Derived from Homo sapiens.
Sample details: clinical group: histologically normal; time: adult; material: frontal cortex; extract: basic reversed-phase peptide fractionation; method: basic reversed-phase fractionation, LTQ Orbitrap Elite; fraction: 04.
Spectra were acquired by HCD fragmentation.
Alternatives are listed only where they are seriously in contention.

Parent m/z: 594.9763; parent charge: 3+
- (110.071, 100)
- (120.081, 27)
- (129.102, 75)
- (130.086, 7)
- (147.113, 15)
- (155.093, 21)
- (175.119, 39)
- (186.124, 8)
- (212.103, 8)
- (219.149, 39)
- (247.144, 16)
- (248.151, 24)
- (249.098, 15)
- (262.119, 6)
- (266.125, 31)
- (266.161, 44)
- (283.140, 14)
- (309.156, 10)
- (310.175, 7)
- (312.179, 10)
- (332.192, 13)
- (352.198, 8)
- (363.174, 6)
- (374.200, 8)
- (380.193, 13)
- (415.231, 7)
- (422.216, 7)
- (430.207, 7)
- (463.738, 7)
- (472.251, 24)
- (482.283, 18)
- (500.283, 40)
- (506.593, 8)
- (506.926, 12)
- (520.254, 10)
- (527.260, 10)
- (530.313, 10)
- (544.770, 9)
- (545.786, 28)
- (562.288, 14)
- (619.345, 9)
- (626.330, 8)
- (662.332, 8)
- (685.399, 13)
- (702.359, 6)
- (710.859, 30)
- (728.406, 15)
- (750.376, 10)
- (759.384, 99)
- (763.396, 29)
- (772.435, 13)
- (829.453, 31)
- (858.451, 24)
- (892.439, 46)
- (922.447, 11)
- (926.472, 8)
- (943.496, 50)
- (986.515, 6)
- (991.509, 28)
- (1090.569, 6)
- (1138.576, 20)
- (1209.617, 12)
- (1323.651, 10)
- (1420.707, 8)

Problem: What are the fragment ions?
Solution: 175.119 [y1] | 312.179 [y2] | 482.283 [y4] | 619.345 [y5] | 310.175 [y5²⁺] | 763.396 [y7] | 892.439 [y8] | 991.509 [y9] | 1138.576 [y10] | 1209.617 [y11] | 1323.651 [y12] | 662.332 [y12²⁺] | 1420.707 [y13] | 710.859 [y13²⁺] | 759.384 [y14²⁺] | 506.593 [y14³⁺] | 266.161 [b2] | 750.376 [y14-H2O²⁺] | 248.151 [b2-H2O] | 212.103 [internal-PN] | 219.149 [internal-FV-CO] | 247.144 [internal-FV] | 283.140 [internal-PNA] | 309.156 [internal-PPN] | 380.193 [internal-PPNA] | 430.207 [internal-PNAF] | 527.260 [internal-PPNAF] | 626.330 [internal-PPNAFV] | 110.071 [imm(H)] | 120.081 [imm(F)] | 506.926 [y14³⁺ M+1]

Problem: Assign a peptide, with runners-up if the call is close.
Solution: HKPPNAFVEGSHGIHR
Match confidence: 0.99